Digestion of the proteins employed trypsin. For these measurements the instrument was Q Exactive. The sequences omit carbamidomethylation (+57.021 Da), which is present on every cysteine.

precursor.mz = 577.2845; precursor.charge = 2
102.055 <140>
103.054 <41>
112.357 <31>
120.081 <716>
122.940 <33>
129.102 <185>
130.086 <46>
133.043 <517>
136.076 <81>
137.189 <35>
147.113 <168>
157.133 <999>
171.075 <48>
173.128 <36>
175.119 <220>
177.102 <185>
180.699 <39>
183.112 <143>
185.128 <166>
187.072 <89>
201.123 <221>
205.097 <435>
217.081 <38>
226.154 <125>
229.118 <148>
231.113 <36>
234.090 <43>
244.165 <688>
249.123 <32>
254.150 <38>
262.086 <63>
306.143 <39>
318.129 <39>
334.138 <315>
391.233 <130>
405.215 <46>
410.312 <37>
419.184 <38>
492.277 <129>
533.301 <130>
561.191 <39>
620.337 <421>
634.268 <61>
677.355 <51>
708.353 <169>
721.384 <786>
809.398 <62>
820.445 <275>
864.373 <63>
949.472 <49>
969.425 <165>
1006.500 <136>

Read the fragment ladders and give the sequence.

Neutral precursor mass: 1152.554 Da, from m/z 577.2845 at charge 2+.

For the y series, read from the C-terminus and start from water plus a proton (19.018):
y1 147.113: +128.095 = K
y2 244.165: +97.052 = P
y3 391.233: +147.068 = F
y4 492.277: +101.044 = T
y6 708.353: +216.076 = possibly D + T, or E + S (order not shown)
y7 809.398: +101.045 = T
y8 969.425: +160.027 = C(+57.02)
How far from the last y ion to MH+? 184.14 = possibly A + L/I (order not shown)

Reading, N- to C-terminus: {184.14}CT{216.076}TFPK (unresolved stretches are given as masses).

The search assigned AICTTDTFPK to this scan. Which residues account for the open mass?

AI accounts for the 184.14 gap (calc. 184.121).
TD accounts for the 216.076 gap (calc. 216.075).
Calculated mass 1152.549 Da; observed 1152.554 Da.

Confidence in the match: 0.99
Annotation: 157.133 a2, 120.081 immonium F, 244.165 y2, 133.043 immonium C(cam), 129.102 y1-H2O, 708.353 y6, 147.113 y1, 185.128 b2, 969.425 y8, 391.233 y3, 492.277 y4, 226.154 y2-H2O, 809.398 y7, 130.086 y1-NH3, 318.129 int TTD